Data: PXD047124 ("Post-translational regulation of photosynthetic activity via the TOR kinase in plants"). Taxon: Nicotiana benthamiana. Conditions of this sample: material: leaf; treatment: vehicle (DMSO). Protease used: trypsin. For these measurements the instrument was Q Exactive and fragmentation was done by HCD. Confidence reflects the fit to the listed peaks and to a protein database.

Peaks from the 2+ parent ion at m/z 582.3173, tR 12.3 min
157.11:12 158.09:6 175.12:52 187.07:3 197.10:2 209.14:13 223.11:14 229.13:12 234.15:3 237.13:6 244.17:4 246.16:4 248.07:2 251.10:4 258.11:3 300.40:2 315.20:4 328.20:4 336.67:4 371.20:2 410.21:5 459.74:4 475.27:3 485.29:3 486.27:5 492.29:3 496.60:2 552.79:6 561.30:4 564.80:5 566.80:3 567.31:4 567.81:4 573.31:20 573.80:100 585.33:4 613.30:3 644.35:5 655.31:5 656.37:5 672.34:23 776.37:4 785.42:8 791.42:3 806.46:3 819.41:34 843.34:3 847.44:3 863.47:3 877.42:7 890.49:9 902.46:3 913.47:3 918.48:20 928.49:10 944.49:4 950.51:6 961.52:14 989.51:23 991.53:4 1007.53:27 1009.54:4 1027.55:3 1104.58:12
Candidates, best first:
* RGSGGSAVFVAR (99%)
Modified residues: none | Molecular formula: C49H82N18O15 | Calculated mass: 1162.6207 Da | Matched intensity: 70% | Bond coverage: 8 of 11 | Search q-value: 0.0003 | Residues the ladder does not order: G5-V8
Peak assignments: 573.80 [precursor-NH3²⁺]; 175.12 [y1]; 819.41 [b9]; 1007.53 [y11]; 989.51 [b11]; 672.34 [b8]; 918.48 [b10]; 573.31 [precursor-H2O²⁺]; 961.52 [a11]; 157.11 [y1-H2O]; 229.13 [y2-NH3]; 890.49 [a10]; 950.51 [y10]; 158.09 [y1-NH3]; 655.31 [b8-NH3]; 410.21 [b9²⁺]; 644.35 [a8]; 328.20 [y3-NH3]; 336.67 [b8²⁺]; 459.74 [b10²⁺]; 246.16 [y2]; 791.42 [a9]; 475.27 [y4-NH3]; 806.46 [y8]; 863.47 [y9]; 492.29 [y4]; 197.10 [b2-NH3]